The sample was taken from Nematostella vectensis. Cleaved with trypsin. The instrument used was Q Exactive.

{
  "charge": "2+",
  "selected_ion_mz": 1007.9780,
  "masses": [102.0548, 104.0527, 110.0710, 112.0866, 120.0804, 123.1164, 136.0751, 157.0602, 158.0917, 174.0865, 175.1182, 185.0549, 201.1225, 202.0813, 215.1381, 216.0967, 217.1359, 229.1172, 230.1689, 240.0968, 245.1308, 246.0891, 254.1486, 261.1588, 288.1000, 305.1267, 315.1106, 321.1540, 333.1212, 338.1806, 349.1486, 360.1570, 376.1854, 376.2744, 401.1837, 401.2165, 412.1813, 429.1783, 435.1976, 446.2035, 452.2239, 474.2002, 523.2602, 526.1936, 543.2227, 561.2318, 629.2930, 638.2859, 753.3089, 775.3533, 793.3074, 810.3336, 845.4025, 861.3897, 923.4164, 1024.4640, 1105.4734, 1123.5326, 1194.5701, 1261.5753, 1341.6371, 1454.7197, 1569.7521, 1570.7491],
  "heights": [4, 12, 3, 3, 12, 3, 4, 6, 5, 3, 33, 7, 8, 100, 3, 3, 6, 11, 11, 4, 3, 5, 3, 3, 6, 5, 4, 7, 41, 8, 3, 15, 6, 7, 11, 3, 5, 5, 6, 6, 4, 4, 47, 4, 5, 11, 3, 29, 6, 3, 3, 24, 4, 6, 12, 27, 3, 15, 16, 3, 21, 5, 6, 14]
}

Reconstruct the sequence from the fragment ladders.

The precursor at m/z 1007.9780 with charge 2+ has a neutral mass of 2013.941 Da.

Beginning at water plus a proton (19.018), read the y ions from the C-terminus:
y1 175.1182: +156.1004 = R
y2 338.1806: +163.0624 = Y
y3 452.2239: +114.0433 = N
y4 523.2602: +71.0363 = A
y5 638.2859: +115.0257 = D
y6 753.3089: +115.0230 = D
y7 810.3336: +57.0247 = G
y8 923.4164: +113.0828 = L/I
y9 1024.4640: +101.0476 = T
y10 1123.5326: +99.0686 = V
y11 1194.5701: +71.0375 = A
y12 1341.6371: +147.0670 = F
y13 1454.7197: +113.0826 = L/I
y14 1569.7521: +115.0324 = D
Between the last y ion and the whole peptide (MH+): 445.20 = a gap of unknown composition

Beginning at a proton (1.007), read the b ions from the N-terminus:
b2 202.0813: +201.0740 = a gap that may be N + S (this step gives no order)
b3 333.1212: +131.0399 = M
b4 446.2035: +113.0823 = L/I
b5 561.2318: +115.0283 = D

These singly charged ions give only part of the sequence: [gap 201.0740]MLDLFAVTLGDDANYR. Mass does not tell L from I, so L stands for either.

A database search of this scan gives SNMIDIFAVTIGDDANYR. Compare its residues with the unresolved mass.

Gap 201.0740 -> SN (201.075)
Peptide mass: 2013.947 Da (calculated).

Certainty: confident
What each peak is: [(175.12, "y1"), (338.18, "y2"), (452.22, "y3"), (523.26, "y4"), (638.29, "y5"), (753.31, "y6"), (810.33, "y7"), (923.42, "y8"), (1024.46, "y9"), (1123.53, "y10"), (1194.57, "y11"), (1341.64, "y12"), (1454.72, "y13"), (1569.75, "y14"), (202.08, "b2"), (333.12, "b3"), (446.20, "b4"), (561.23, "b5"), (158.09, "y1-NH3"), (321.15, "y2-NH3"), (435.20, "y3-NH3"), (793.31, "y7-NH3"), (185.05, "b2-NH3"), (315.11, "b3-H2O"), (429.18, "b4-NH3"), (543.22, "b5-H2O"), (174.09, "a2"), (305.13, "a3"), (201.12, "VT internal"), (215.14, "TI internal"), (217.14, "MI-CO internal"), (229.12, "ID internal"), (245.13, "MI internal"), (246.09, "NM internal"), (261.16, "IF internal"), (349.15, "ANY internal"), (360.16, "MID internal"), (376.19, "DIF internal"), (474.20, "NMID internal"), (104.05, "imm M"), (112.09, "imm R-NH3"), (120.08, "imm F"), (136.08, "imm Y")]